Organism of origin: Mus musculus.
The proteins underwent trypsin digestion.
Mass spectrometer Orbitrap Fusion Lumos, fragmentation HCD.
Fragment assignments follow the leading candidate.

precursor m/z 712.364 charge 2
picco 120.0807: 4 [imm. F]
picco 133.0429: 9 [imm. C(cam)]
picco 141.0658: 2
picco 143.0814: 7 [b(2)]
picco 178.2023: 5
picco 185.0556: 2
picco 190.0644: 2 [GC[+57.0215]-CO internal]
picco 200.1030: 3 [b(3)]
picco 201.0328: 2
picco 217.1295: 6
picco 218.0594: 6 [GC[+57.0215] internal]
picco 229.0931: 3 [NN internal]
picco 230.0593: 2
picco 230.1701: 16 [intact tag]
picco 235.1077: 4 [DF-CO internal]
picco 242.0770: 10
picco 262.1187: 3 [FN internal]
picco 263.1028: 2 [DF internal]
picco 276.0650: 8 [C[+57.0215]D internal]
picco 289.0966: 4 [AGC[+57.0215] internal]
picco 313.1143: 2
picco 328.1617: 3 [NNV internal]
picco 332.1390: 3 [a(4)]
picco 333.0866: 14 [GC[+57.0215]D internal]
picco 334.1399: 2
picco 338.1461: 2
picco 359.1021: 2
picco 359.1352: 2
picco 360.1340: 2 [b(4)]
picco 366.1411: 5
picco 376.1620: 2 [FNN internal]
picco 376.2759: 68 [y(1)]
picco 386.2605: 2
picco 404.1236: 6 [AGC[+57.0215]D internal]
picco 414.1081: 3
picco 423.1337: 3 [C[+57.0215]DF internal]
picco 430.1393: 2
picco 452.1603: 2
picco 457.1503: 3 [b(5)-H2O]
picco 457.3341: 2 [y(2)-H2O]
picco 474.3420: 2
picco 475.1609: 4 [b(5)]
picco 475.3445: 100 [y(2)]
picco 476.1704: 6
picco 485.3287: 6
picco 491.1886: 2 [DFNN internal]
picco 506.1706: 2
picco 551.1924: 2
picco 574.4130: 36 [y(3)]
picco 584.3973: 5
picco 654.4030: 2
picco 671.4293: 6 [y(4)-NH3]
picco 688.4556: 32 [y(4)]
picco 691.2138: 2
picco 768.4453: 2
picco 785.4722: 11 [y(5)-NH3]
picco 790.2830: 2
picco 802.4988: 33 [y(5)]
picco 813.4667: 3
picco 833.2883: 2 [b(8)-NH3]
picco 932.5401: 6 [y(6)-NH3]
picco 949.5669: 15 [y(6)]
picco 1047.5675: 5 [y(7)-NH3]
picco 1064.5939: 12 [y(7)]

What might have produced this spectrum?
AAGC[+57.0215]DFNNVVK[+229.1629]
Conf.: secure

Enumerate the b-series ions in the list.
b2, b3, b4 and b5.

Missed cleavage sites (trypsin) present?
No, none.

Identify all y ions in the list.
y1, y2, y3, y4, y5, y6 and y7.